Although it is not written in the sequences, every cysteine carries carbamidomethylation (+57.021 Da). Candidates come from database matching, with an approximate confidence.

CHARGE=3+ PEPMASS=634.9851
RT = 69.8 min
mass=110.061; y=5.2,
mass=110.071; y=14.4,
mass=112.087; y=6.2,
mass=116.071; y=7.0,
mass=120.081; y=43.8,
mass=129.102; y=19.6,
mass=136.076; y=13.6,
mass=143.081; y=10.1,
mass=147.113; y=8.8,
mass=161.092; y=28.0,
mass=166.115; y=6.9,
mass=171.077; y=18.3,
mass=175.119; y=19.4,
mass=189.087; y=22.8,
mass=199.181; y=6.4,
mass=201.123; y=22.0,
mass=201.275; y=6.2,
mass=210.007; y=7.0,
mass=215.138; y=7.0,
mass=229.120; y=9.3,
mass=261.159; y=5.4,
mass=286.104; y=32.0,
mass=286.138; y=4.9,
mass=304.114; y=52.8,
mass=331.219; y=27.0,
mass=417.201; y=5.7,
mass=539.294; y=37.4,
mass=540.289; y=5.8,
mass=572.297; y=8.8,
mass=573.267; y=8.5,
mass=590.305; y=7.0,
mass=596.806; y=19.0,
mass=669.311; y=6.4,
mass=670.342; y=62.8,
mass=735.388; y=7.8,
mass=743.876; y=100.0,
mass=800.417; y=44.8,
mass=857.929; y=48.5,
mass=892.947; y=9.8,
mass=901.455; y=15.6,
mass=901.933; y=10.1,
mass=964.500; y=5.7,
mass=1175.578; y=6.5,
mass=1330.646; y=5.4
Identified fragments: 743.876 = y12++, 670.342 = y11++, 304.114 = b3+, 857.929 = y14++, 800.417 = y13++, 120.081 = immonium F, 539.294 = y9++, 286.104 = b3-H2O+, 161.092 = a2+, 331.219 = y2+, 189.087 = b2+, 201.123 = internal-IS, 175.119 = y1+, 596.806 = y10++, 171.077 = b2-H2O+, 901.455 = y15++, 229.120 = internal-DI, 590.305 = y5+, 166.115 = y2++, 1175.578 = y10-NH3+, 112.087 = immonium R-NH3, 417.201 = b4+, 261.159 = internal-IF
ID: TSDIFFDNFIISGDRR
Match confidence: confident, 99%
Other possibilities: none
Formula: C85H127N23O27
Intensity explained: 78%
Bonds covered: 10 of 15
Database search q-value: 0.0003
Neutral mass: 1901.933 Da
Specificity: one end was not made by the enzyme
Order not shown by the fragments: N8-I11, S12-D14

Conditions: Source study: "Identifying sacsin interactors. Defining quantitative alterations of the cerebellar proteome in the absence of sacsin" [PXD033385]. The study covers Homo sapiens and Mus musculus. Sample conditions: strain: C57BL/6; material: cerebellum; genotype: Sacs knockout; extract: whole tissue lysate (8 M urea); method: Orbitrap Exploris 480. Peptides were generated by digestion with trypsin. The data were collected using HCD fragmentation.